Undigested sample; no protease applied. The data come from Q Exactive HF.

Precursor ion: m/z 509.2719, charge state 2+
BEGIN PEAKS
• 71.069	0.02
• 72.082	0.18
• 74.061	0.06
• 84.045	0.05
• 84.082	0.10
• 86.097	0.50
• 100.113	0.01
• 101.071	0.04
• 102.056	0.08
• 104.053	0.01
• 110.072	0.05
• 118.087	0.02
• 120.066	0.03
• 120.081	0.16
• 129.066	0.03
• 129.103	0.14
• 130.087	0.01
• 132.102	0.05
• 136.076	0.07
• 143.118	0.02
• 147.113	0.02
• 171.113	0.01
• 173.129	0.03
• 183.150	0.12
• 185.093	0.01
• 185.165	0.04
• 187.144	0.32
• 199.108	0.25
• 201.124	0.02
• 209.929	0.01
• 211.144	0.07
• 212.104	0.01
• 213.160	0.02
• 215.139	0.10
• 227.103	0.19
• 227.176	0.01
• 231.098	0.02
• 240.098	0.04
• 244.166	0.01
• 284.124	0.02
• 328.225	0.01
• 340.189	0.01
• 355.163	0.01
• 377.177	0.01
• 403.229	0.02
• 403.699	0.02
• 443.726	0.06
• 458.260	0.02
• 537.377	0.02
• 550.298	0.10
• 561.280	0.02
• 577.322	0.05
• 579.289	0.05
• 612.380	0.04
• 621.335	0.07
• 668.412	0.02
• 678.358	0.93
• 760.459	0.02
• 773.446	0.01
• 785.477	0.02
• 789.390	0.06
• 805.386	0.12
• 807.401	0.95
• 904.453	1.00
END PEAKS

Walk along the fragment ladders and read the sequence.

Precursor (2+) at m/z 509.2719: neutral mass 1016.529 Da.

y series, C-terminal residue first, counted from water plus a proton (19.018):
y1 118.087: +99.069 = V
y3 403.229: +285.142 = a gap consistent with E + R, or V + W
y4 550.298: +147.069 = F
y5 621.335: +71.037 = A
y6 678.358: +57.023 = G
y7 807.401: +129.043 = E
y8 904.453: +97.052 = P
Difference between MH+ and the last y ion: 113.08 = L/I

From a start of one proton (1.007), the b ions read from the N-terminal end:
b2 211.144: +210.137 = a gap consistent with L/I + P
b3 340.189: +129.045 = E

These singly charged ions give only part of the sequence: LPEGAF[gap 285.142]V. Mass does not tell L from I, so L stands for either.

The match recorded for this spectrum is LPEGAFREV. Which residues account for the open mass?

- RE: calculated 285.144, observed 285.142
Peptide mass: 1016.529 Da (calculated).

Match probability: 99%
Assigned peaks: 118.09 [y1]; 403.23 [y3]; 550.30 [y4]; 621.34 [y5]; 678.36 [y6]; 807.40 [y7]; 904.45 [y8]; 211.14 [b2]; 340.19 [b3]; 789.39 [y7-H2O]; 443.73 [y8-H2O^2]; 183.15 [a2]; 101.07 [internal-GA-CO]; 129.07 [internal-GA]; 199.11 [internal-PE-CO]; 227.10 [internal-PE]; 284.12 [internal-PEG]; 355.16 [internal-PEGA]; 72.08 [immonium V]; 84.05 [immonium E-H2O]; 86.10 [immonium L/I]; 102.06 [immonium E]; 120.08 [immonium F]